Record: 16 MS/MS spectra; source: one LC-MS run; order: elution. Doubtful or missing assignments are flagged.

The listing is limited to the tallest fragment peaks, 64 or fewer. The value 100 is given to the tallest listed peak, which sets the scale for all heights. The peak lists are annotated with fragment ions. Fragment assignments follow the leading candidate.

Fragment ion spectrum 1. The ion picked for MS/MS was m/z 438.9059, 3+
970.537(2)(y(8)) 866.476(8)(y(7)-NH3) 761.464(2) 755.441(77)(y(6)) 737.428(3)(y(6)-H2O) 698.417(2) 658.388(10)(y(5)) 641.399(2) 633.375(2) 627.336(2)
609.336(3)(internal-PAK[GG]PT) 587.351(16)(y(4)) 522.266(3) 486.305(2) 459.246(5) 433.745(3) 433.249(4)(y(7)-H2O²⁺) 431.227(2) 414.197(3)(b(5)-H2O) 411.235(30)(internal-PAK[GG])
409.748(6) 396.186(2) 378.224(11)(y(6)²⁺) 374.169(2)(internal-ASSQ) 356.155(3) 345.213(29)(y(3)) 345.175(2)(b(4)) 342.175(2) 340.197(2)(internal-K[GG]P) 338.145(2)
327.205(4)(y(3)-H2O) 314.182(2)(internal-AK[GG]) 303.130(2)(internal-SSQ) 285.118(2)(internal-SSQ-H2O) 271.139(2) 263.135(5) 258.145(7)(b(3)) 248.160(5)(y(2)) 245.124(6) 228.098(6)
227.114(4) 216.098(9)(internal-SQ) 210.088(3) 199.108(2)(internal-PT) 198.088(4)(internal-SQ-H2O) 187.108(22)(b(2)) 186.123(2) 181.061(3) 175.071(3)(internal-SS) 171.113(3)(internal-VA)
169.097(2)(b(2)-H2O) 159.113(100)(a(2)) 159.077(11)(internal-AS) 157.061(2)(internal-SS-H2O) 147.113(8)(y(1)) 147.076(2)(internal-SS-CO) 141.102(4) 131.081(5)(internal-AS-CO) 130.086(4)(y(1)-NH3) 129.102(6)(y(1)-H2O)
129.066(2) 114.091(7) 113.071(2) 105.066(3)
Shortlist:
1. SVASSQPAK[GG]PTK | very strong, 99%
Mods: a diglycine remnant of ubiquitin on K9

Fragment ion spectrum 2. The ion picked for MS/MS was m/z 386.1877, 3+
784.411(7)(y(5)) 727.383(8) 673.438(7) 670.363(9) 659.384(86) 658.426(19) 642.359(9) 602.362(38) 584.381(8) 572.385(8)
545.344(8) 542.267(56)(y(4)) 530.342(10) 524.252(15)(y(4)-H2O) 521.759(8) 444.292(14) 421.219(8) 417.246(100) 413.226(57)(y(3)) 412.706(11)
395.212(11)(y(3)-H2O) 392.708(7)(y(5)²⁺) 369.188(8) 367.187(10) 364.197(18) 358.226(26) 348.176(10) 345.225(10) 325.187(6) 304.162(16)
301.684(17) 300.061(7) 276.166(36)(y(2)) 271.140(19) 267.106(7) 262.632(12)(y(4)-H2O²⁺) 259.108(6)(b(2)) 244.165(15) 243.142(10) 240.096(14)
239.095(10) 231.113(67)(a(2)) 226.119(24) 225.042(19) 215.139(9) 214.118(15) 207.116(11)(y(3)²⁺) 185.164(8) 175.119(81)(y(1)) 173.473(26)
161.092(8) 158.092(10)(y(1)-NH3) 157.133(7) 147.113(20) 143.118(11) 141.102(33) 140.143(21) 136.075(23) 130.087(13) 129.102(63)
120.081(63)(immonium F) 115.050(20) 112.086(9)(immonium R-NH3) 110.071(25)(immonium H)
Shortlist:
1. [Gln->pyro-Glu]-QFNK[GG]EHTR | very strong, 99%
Mods: cyclisation to pyroglutamate on the N-terminus and a diglycine remnant of ubiquitin on K4

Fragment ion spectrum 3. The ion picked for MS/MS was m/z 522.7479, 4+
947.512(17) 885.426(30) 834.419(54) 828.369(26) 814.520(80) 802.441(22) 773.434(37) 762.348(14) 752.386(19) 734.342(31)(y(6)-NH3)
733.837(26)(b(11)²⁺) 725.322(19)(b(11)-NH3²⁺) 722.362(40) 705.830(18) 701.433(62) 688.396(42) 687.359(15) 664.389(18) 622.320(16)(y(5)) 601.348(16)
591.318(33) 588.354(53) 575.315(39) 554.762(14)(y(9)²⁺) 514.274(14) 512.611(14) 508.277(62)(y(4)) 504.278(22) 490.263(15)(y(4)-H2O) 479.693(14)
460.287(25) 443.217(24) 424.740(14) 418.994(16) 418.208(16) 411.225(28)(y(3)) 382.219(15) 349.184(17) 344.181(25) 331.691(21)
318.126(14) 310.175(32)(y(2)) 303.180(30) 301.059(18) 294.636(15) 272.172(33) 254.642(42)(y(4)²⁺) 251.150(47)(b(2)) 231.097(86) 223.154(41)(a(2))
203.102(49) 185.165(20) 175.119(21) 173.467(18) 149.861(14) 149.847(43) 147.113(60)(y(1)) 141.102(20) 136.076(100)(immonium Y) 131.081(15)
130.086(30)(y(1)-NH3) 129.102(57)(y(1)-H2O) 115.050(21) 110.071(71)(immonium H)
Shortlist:
1. HLNK[GG]MQNHGYENPTYK | strong, 90%
Mods: a diglycine remnant of ubiquitin on K4

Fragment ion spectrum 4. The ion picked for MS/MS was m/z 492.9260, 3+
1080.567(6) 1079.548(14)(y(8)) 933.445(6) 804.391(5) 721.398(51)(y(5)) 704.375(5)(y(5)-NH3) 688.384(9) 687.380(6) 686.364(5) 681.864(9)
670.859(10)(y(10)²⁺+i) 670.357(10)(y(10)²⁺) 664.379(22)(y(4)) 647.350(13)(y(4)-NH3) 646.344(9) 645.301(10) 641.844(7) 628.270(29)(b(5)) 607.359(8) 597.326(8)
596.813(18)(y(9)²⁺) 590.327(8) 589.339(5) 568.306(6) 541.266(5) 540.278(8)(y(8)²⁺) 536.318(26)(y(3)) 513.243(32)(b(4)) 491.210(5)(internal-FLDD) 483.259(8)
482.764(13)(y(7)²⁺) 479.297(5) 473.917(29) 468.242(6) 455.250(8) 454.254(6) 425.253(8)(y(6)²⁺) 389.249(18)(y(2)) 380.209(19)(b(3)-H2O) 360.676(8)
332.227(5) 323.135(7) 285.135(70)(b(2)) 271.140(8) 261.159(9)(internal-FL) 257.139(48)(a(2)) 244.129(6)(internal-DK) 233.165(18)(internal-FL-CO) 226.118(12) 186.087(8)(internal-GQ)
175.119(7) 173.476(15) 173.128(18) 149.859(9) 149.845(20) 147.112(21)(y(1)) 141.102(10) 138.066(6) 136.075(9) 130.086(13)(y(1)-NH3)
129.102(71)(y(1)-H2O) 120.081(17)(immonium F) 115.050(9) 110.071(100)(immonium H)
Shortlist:
1. HFLDDKGQFK[GG]K | very strong, 99%
Mods: a diglycine remnant of ubiquitin on K10

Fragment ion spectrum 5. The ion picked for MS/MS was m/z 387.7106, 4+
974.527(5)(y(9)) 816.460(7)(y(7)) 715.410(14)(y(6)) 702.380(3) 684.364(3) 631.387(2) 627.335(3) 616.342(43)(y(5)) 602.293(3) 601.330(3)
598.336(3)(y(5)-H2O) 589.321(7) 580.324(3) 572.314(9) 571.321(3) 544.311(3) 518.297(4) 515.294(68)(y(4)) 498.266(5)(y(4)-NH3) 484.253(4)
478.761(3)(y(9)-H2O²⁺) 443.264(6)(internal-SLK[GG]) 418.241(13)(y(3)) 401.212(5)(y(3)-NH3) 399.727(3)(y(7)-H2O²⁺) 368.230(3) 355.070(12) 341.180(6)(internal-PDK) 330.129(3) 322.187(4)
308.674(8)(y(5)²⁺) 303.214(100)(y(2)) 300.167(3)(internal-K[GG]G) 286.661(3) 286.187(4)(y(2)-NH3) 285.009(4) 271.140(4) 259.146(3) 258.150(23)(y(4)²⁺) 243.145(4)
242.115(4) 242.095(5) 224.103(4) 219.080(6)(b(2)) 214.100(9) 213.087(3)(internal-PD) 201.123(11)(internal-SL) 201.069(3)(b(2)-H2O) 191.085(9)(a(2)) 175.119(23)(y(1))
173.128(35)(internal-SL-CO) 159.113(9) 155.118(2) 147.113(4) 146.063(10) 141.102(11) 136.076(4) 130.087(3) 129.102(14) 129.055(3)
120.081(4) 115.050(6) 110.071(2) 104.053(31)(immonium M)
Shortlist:
1. MSLK[GG]GTTVTPDKR | very strong, 99%
Mods: a diglycine remnant of ubiquitin on K4

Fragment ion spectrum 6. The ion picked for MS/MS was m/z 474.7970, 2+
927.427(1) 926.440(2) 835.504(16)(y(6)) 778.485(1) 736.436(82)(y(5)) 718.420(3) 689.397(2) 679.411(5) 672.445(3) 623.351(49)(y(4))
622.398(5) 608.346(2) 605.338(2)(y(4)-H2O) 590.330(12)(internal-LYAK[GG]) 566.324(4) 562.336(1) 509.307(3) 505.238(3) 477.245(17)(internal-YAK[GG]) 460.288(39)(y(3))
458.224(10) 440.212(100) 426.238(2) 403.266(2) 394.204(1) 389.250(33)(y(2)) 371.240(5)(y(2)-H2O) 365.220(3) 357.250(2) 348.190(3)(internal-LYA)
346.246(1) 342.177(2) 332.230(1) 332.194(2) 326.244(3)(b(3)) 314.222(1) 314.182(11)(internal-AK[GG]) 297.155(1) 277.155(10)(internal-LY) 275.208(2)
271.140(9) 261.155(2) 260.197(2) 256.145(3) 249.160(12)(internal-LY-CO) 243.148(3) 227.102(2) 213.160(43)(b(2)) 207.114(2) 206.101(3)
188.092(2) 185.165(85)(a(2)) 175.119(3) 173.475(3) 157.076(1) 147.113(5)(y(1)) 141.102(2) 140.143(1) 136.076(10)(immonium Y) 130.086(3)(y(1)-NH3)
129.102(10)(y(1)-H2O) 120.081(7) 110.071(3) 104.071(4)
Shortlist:
1. IVLYAK[GG]K | very strong, 99%
Mods: a diglycine remnant of ubiquitin on K6

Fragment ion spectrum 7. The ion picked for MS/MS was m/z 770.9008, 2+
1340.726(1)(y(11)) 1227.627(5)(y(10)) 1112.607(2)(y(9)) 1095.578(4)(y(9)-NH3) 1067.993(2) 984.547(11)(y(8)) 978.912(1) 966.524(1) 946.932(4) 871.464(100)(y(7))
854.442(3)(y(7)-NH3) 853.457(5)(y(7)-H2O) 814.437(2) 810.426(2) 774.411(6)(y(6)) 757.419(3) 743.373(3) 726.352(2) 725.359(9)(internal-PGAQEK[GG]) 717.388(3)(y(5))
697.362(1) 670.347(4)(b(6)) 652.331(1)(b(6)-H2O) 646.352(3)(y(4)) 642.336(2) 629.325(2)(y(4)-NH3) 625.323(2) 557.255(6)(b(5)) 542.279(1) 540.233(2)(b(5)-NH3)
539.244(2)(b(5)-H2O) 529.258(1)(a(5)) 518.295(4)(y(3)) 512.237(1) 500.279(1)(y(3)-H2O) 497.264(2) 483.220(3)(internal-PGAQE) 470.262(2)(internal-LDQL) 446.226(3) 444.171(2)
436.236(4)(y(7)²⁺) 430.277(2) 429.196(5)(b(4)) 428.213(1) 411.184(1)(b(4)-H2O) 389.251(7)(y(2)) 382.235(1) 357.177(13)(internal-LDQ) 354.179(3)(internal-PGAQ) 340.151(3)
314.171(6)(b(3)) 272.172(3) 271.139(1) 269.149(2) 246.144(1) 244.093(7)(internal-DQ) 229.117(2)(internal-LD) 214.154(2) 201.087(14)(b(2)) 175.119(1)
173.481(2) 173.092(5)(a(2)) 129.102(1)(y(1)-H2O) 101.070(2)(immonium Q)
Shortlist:
1. AELDQLPGAQEK[GG]K | very strong, 99%
Mods: a diglycine remnant of ubiquitin on K12

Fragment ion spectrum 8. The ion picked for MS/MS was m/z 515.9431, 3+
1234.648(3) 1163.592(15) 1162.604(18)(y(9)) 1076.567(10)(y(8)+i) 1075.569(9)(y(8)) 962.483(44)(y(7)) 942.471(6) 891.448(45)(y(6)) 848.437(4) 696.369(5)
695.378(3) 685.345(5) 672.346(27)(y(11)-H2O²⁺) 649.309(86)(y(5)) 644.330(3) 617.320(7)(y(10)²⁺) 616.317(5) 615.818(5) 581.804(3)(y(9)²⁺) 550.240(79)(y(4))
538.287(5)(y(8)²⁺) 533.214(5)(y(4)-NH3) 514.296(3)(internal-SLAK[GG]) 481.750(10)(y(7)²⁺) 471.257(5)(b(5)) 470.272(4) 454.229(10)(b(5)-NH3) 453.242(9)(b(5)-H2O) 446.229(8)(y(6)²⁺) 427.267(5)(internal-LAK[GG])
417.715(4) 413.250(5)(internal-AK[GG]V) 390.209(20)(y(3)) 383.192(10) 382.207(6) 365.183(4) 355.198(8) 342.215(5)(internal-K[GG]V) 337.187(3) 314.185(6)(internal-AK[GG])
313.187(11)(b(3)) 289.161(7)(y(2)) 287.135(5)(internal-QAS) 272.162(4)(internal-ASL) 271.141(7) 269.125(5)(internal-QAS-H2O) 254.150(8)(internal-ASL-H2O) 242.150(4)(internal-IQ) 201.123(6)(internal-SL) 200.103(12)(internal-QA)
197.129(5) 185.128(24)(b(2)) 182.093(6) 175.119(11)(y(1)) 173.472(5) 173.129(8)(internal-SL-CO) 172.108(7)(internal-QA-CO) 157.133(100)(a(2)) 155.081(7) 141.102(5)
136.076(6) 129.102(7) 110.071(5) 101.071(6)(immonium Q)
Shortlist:
1. AIQASLAK[GG]VC[Carbamidomethyl]TNR | very strong, 99%
Mods: a diglycine remnant of ubiquitin on K8 and carbamidomethylation on C10

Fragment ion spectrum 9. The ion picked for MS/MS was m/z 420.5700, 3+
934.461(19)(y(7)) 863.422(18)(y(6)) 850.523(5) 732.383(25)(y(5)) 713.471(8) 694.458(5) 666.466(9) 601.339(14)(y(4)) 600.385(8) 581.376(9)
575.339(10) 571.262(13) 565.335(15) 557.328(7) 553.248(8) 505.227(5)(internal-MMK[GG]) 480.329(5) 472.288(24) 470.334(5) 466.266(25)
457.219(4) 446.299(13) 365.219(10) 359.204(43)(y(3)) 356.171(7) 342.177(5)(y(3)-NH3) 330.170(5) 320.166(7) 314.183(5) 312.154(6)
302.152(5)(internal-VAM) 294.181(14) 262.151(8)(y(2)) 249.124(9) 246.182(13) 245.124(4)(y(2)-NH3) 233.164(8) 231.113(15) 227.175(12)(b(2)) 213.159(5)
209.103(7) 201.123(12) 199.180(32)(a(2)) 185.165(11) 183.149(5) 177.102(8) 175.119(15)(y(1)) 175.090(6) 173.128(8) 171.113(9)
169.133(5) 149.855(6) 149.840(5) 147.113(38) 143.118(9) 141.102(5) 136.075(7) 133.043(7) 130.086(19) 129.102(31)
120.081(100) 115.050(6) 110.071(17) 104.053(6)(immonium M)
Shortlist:
1. LIVAMMK[GG]PSR | very strong, 99%
Mods: a diglycine remnant of ubiquitin on K7
Probably co-isolated: FAHTNIESLVK/3 at m/z 420.23, with y(1) 147.113, y(2) 246.182, b(3) 356.171, y(4) 446.299, b(4) 457.219, b(5) 571.262, y(5) 575.339

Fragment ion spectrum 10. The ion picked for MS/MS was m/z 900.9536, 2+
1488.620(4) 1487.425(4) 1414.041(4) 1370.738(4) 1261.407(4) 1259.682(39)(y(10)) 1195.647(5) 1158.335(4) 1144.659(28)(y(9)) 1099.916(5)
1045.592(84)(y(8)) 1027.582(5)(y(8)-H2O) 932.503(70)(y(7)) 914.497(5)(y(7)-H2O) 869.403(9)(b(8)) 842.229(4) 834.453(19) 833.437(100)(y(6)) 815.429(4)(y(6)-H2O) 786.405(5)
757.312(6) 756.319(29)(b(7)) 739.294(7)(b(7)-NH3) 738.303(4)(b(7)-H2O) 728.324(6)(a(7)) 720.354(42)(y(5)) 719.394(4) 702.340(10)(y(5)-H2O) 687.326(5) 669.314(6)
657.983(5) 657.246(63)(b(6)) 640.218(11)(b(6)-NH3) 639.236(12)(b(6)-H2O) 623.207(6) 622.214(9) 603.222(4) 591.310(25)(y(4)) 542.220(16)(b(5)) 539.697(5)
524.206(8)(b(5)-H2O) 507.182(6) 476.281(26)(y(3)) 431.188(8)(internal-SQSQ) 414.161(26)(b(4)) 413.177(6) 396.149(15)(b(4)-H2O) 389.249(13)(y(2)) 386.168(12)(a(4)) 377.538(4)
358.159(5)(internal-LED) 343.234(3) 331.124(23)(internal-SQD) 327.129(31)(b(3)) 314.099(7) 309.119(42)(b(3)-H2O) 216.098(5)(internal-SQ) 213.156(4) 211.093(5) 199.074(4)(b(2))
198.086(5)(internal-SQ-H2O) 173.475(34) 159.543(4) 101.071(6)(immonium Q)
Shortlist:
1. [Gln->pyro-Glu]-QSQSQDVLVLEDSK[GG]K | very strong, 98%
Mods: cyclisation to pyroglutamate on the N-terminus and a diglycine remnant of ubiquitin on K14

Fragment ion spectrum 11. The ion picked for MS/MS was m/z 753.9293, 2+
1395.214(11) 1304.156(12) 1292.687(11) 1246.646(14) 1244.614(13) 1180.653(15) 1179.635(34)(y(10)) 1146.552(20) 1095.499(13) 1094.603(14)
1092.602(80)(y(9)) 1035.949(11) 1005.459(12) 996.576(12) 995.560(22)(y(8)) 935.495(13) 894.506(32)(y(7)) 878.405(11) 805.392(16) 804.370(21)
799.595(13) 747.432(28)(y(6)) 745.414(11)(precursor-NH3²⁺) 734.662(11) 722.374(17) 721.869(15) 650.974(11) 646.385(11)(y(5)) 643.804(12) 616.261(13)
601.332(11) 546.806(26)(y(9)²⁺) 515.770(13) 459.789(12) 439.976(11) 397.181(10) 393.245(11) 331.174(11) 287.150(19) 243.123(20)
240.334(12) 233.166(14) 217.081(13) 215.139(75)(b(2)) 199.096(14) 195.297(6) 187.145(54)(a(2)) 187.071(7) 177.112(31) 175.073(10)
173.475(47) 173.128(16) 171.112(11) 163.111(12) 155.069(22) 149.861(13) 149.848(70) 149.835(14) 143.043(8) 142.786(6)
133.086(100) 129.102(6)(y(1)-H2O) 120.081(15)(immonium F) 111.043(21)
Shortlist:
1. TLLSPTFTSGK[GG]LK | strong, 85%
2. TLLSPTFTSGKLK[GG] | very weak, 10%
The peaks do not settle the modification site.
Mods: a diglycine remnant of ubiquitin on K11

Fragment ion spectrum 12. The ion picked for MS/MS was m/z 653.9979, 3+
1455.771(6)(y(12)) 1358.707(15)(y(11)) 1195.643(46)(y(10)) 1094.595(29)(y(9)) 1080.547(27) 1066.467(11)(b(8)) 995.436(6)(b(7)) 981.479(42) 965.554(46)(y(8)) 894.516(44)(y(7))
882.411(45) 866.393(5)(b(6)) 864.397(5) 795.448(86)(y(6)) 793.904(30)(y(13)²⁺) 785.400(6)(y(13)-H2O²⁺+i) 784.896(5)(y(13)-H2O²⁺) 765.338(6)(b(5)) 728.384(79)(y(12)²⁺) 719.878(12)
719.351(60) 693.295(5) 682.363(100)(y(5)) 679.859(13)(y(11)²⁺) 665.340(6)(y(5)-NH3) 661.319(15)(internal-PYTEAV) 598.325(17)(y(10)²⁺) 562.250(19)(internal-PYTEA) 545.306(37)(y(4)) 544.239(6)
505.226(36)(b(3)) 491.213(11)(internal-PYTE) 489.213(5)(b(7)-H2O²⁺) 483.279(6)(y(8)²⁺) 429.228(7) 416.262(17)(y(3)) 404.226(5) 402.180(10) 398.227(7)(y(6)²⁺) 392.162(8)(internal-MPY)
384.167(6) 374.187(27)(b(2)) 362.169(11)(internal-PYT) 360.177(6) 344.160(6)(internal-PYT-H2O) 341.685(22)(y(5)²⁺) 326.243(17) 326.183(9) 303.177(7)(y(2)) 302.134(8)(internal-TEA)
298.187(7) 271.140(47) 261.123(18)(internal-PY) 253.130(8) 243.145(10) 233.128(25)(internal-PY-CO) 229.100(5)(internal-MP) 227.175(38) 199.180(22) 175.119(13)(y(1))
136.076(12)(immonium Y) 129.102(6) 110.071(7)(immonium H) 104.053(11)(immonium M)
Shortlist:
1. MK[GG]MPYTEAVIHEIQR | very strong, 99%
Mods: a diglycine remnant of ubiquitin on K2

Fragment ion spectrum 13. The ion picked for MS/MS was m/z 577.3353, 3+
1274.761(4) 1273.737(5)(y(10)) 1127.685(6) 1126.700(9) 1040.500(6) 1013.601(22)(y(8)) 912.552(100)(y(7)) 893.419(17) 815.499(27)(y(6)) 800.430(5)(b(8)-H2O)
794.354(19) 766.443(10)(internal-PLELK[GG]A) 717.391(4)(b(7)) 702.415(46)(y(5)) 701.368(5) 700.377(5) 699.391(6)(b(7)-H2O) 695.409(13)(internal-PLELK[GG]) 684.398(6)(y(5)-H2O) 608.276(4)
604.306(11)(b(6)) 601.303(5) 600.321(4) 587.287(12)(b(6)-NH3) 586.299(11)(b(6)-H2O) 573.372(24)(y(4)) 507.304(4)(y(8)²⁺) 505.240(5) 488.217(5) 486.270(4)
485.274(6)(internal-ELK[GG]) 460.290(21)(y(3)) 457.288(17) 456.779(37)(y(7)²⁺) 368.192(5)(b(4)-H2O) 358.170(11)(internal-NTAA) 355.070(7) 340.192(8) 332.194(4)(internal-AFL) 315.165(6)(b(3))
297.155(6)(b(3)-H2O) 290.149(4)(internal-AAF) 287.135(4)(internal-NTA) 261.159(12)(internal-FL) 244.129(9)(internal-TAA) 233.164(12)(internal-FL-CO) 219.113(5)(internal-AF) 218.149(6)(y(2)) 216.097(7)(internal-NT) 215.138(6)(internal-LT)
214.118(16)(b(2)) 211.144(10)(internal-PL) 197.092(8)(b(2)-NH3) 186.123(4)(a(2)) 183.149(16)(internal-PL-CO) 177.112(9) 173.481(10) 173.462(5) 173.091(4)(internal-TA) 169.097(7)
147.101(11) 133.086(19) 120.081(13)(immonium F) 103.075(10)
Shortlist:
1. VNTAAFLTPLELK[GG]AK | weak, 60%
2. VNTAAFLTPLELKAK[GG] | weak, 40%
The peaks do not settle the modification site.

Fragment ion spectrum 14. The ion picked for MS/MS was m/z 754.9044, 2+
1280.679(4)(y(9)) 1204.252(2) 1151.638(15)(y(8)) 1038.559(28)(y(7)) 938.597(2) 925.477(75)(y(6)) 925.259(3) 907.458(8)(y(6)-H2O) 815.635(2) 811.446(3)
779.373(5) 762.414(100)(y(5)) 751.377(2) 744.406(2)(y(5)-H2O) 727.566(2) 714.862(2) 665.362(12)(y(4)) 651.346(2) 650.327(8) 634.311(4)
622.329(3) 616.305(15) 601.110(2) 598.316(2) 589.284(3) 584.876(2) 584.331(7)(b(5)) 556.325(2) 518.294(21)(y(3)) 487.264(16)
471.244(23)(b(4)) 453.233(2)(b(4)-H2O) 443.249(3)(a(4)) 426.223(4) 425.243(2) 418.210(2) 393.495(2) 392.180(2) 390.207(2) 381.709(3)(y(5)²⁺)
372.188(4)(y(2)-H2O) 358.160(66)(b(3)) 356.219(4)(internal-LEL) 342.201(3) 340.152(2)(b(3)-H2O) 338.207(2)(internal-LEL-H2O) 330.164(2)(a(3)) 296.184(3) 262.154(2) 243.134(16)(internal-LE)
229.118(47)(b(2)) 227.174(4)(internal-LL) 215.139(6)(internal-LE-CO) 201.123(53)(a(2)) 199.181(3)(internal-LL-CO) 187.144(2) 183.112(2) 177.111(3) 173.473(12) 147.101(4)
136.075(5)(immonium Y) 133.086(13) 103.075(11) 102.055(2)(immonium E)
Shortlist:
1. DLELLYPFKEK[GG] | weak, 55%
2. DLELLYPFK[GG]EK | weak, 45%
The peaks do not settle the modification site.

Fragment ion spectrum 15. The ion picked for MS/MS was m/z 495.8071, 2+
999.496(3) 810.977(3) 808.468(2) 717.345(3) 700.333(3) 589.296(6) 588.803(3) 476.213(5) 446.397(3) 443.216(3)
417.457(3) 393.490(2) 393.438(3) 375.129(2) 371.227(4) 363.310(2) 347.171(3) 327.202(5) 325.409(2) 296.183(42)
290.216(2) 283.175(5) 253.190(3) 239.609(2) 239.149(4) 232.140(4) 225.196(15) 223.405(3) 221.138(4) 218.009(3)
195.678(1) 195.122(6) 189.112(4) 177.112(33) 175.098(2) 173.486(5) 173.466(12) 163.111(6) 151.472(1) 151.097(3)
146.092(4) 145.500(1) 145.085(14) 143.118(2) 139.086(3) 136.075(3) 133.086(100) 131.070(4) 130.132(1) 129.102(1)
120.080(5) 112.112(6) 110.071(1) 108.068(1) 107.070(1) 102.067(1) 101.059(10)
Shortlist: none found

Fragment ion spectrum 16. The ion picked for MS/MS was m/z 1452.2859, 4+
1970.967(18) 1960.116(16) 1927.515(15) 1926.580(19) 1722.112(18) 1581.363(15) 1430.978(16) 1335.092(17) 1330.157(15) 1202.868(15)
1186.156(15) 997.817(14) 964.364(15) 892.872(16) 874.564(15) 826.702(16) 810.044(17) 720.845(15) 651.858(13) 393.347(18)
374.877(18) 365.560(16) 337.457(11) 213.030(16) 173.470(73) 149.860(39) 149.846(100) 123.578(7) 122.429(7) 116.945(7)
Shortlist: no confident match

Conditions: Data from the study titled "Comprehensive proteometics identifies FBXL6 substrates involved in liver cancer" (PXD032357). Origin (species): Mus musculus. The protease used was trypsin. Instrument and fragmentation method: Orbitrap Fusion, HCD.